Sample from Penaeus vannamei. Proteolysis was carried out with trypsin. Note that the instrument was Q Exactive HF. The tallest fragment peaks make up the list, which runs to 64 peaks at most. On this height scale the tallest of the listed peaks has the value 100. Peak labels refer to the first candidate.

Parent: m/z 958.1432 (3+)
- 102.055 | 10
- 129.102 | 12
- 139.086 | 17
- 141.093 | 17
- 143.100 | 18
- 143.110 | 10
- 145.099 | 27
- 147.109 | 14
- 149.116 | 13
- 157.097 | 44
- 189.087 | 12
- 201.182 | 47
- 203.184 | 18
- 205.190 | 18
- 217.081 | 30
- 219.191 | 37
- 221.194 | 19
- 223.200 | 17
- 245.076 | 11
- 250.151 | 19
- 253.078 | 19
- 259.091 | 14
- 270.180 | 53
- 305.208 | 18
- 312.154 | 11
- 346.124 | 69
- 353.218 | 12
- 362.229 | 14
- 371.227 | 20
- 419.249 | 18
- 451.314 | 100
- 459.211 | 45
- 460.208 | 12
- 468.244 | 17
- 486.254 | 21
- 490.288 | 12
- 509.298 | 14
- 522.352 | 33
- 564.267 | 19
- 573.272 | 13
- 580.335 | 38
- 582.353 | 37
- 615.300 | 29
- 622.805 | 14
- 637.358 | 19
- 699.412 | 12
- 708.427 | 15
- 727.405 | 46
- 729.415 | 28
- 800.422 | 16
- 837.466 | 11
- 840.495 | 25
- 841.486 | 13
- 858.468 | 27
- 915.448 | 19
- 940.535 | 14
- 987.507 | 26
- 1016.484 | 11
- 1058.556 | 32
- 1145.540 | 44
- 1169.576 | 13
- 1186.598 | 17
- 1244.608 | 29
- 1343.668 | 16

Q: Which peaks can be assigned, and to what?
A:
m/z 451.314: y1+
m/z 346.124: int DTE
m/z 1145.540: b7+
m/z 522.352: y2+
m/z 1244.608: b8+
m/z 637.358: b3+
m/z 915.448: b5+
m/z 305.208: intact tag
m/z 419.249: b1+
m/z 1343.668: b9+
m/z 800.422: b4+
m/z 708.427: y3+
m/z 490.288: b2+
m/z 837.466: y4+
m/z 1016.484: b6+
m/z 102.055: immonium E

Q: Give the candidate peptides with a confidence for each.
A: {"[+304.2054]-NAFYDTEVVSEEAFEEWAK[+304.2054]": "99%"}